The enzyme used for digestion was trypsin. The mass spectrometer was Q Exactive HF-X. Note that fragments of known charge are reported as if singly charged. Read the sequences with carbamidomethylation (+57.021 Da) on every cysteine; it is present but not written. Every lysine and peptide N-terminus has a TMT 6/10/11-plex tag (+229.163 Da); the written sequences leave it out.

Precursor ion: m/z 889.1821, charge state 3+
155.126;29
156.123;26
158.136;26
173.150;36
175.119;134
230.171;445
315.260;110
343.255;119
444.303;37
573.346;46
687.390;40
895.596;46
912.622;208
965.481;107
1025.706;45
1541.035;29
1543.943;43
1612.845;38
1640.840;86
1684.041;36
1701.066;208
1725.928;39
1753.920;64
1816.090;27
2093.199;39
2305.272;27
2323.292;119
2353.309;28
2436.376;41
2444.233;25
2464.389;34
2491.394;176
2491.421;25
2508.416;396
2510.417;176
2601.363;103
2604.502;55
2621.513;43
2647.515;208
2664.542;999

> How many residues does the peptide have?
17 residues.

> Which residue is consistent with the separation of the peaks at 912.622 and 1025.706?
For a gap of 113.084, the match is leucine or isoleucine (L/I), with residue mass 113.084.

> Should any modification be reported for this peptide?
None to report.

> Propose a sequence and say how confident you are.
- ITENYDCGTKLPGLLKR: 99%

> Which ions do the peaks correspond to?
175.12: y1, 230.17: cleaved tag, 315.26: a1, 343.26: b1, 444.30: b2, 573.35: b3, 687.39: b4, 895.60: y6-NH3, 912.62: y6, 965.48: b6, 1025.71: y7, 1541.04: y10, 1612.85: a10, 1640.84: b10, 1684.04: y11-NH3, 1701.07: y11, 1725.93: a11, 1753.92: b11, 1816.09: y12, 2093.20: y14, 2305.27: y16-H2O, 2323.29: y16, 2491.42: b16

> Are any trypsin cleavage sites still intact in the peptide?
2 (after K10 and K16).

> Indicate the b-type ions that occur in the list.
b1, b2, b3, b4, b6, b10, b11 and b16.

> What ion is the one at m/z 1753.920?
What appears at m/z 1753.920 is b11, namely the first 11 residues (ITENYDCGTKL), charge 1+.

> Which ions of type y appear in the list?
y1, y6, y7, y10, y11, y12, y14 and y16.